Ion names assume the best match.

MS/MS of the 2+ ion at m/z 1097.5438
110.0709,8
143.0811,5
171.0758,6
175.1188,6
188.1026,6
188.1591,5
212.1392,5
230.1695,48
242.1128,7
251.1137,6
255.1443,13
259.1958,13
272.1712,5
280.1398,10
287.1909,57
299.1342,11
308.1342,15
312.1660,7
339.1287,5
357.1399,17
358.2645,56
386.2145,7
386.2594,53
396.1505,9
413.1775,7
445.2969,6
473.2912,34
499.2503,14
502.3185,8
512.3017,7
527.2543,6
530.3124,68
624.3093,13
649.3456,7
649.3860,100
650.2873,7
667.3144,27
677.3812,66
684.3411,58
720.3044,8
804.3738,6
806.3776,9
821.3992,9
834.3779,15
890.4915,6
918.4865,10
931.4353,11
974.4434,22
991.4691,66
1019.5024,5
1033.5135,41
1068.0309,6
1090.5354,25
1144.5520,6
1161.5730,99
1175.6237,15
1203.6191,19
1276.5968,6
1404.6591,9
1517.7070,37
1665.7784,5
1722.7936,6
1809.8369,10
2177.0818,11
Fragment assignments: 175.12 (y1), 272.17 (y2), 386.21 (y4), 684.34 (y7), 821.40 (y8), 991.47 (y10), 1161.57 (y12), 1276.60 (y13), 1404.66 (y15), 1517.71 (y16), 287.19 (b1), 386.26 (b2), 473.29 (b3), 530.31 (b4), 677.38 (b5), 918.49 (b8), 1033.51 (b9), 1090.54 (b10), 1203.62 (b11), 255.14 (y2-NH3), 312.17 (y3-NH3), 667.31 (y7-NH3), 804.37 (y8-NH3), 974.44 (y10-NH3), 1144.55 (y12-NH3), 512.30 (b4-H2O), 259.20 (a1), 358.26 (a2), 445.30 (a3), 502.32 (a4), 649.39 (a5), 890.49 (a8), 1175.62 (a11), 143.08 (int P[Oxidation]G-CO), 171.08 (int P[Oxidation]G), 242.11 (int P[Oxidation]GA), 251.11 (int HP[Oxidation]), 299.13 (int P[Oxidation]GQ), 308.13 (int P[Oxidation]GH), 357.14 (int P[Oxidation]GAD), 413.18 (int P[Oxidation]GQGG), 110.07 (imm. H), 230.17 (whole tag)
Leading candidate: [TMT6plex]-GVSGFP[Oxidation]GADGIP[Oxidation]GHP[Oxidation]GQGGPR
Probability correct: 75%

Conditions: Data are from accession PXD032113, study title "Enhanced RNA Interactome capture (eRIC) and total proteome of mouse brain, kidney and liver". Organism: Mus musculus. Experimental condition: strain: C57BL/6J; genotype: wild type. Protease for the digest: trypsin. MS used: Orbitrap Fusion Lumos.